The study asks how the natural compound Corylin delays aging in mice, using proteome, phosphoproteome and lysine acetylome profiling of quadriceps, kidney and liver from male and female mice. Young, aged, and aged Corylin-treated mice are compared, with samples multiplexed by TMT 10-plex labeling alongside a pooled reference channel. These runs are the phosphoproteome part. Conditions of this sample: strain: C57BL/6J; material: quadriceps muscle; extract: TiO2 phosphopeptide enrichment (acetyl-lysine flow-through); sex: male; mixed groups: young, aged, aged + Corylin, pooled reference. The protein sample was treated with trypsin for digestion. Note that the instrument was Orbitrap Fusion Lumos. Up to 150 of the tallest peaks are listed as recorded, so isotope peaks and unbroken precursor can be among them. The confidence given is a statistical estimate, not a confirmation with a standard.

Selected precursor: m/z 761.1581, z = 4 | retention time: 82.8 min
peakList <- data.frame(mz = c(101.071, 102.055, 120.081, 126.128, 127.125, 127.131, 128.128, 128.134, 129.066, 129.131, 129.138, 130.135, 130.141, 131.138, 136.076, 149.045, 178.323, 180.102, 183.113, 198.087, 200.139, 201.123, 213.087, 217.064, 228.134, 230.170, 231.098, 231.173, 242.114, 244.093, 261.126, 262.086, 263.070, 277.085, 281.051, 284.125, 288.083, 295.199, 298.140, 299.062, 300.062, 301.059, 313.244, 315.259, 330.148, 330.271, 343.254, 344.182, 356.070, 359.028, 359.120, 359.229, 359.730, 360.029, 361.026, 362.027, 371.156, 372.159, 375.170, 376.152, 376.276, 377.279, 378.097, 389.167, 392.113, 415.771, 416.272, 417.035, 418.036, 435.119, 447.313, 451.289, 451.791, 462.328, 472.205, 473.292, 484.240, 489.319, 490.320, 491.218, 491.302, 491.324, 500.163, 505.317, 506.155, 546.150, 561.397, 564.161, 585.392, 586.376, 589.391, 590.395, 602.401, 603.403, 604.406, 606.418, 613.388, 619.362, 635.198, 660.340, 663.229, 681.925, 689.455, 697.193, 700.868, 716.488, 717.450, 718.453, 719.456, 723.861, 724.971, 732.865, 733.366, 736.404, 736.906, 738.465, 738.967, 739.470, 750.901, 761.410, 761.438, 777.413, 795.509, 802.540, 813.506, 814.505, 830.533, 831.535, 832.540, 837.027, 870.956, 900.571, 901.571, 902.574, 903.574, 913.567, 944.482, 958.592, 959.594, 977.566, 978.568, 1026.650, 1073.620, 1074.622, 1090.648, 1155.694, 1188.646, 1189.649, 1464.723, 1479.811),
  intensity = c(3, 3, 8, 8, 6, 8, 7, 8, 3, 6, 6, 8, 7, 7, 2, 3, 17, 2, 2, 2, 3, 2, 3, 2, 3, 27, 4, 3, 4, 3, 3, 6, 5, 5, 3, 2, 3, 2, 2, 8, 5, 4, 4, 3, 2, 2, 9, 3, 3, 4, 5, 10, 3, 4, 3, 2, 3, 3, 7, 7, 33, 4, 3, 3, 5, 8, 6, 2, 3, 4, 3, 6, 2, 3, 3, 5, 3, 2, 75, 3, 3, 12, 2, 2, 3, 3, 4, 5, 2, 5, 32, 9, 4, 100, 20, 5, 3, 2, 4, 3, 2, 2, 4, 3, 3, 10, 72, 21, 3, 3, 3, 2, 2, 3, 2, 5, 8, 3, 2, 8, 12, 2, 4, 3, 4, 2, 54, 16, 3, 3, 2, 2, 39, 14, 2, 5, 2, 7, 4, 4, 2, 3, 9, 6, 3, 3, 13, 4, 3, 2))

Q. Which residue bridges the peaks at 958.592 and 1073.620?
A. Observed difference: 115.028. Matching residue: aspartate (D). Residue mass: 115.027.

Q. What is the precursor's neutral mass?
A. Mass (neutral) 3040.603 Da, computed as (m/z − 1.00728) × 4.

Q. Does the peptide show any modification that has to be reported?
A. Yes, as follows: a TMT 6/10/11-plex tag on the N-terminus, oxidation on M10, oxidation on M18 and a TMT 6/10/11-plex tag on K23.

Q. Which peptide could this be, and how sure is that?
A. (+229.16)-LFVQLAGDDM(+15.99)EVSATELM(+15.99)NILNK(+229.16)
Confidence in the match: almost certain, 99%

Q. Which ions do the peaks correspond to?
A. 101.07 is imm. Q | 102.06 is imm. E | 120.08 is imm. F | 126.13 is reporter | 127.13 is reporter | 127.13 is reporter | 128.13 is reporter | 128.13 is reporter | 129.07 is internal AG | 129.13 is reporter | 129.14 is reporter | 130.14 is reporter | 130.14 is reporter | 131.14 is reporter | 200.14 is internal VQ-CO | 213.09 is internal TE-H2O | 228.13 is internal VQ | 230.17 is cleaved tag | 231.10 is internal TE | 231.17 is cleaved tag M+1 | 244.09 is internal AGD | 261.13 is internal LM(+15.99) | 262.09 is internal M(+15.99)N | 263.07 is internal DM(+15.99) | 277.09 is internal M(+15.99)E | 288.08 is internal GDD | 315.26 is a1 | 343.25 is b1 | 344.18 is internal TEL | 359.12 is internal AGDD | 375.17 is internal LM(+15.99)N | 376.15 is internal M(+15.99)EV | 376.28 is y1 | 377.28 is y1 M+1 | 378.10 is internal DDM(+15.99) | 389.17 is internal SATE | 392.11 is internal DM(+15.99)E | 415.77 is y5(2+) | 416.27 is y5(2+) M+1 | 435.12 is internal GDDM(+15.99) | 462.33 is a2 | 473.29 is y2-NH3 | 490.32 is b2 | 491.22 is internal TELM(+15.99) | 491.32 is b2 M+1 | 561.40 is a3 | 585.39 is y3-H2O | 586.38 is y3-NH3 | 589.39 is b3 | 590.40 is b3 M+1 | 603.40 is y3 | 604.41 is y3 M+1 | 689.46 is a4 | 716.49 is y4 | 717.45 is b4 | 718.45 is b4 M+1 | 719.46 is b4 M+2 | 802.54 is a5 | 813.51 is b5-NH3 | 814.51 is b5-NH3 M+1 | 830.53 is b5 | 831.54 is b5 M+1 | 832.54 is b5 M+2 | 901.57 is b6 | 902.57 is b6 M+1 | 903.57 is b6 M+2 | 913.57 is y6-CH4SO | 958.59 is b7 | 959.59 is b7 M+1 | 977.57 is y6 | 978.57 is y6 M+1 | 1026.65 is y7-CH4SO | 1073.62 is b8 | 1074.62 is b8 M+1 | 1090.65 is y7 | 1155.69 is y8-CH4SO | 1188.65 is b9 | 1189.65 is b9 M+1 | 1464.72 is b11

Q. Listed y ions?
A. y1, y3, y4, y5, y6 and y7.